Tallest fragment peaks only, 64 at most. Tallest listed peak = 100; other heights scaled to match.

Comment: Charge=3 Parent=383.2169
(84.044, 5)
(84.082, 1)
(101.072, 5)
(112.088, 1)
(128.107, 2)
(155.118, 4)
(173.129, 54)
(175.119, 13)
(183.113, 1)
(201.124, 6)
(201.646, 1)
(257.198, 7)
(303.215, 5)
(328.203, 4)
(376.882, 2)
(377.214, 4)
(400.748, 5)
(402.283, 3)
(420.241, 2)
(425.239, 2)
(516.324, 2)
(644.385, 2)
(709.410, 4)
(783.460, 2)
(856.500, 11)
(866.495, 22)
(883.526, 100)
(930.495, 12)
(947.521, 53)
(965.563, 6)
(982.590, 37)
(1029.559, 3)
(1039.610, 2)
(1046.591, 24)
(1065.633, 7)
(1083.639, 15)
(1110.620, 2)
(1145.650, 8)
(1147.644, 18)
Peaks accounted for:
175.12,y1
303.22,y2
402.28,y3
201.65,y3 2+
516.32,y4
644.39,y5
400.75,y6 2+
947.52,y7
1046.59,y8
201.12,b2
783.46,y6-NH3
883.53,y7-CH4SO
930.50,y7-NH3
982.59,y8-CH4SO
1029.56,y8-NH3
183.11,b2-H2O
173.13,a2
377.21,precursor-H2O 3+
1147.64,precursor
84.04,immonium Q-NH3
84.08,immonium K-NH3
101.07,immonium Q
112.09,immonium R-NH3
First choice: TVM(ox)RQNVKR
Certainty: 0.99
PTMs: oxidation on M3
Molecular formula: C46H86N18O14S
Calculated monoisotopic mass: 1146.6292 Da
Matched intensity: 78%
Residues the ladder does not order: none

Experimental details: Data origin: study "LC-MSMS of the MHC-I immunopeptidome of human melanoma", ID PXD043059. The biological source of the sample is Homo sapiens. The sample: extract: MHC class I immunoprecipitated peptides. The samples were not digested with a protease. Run on orbitrap.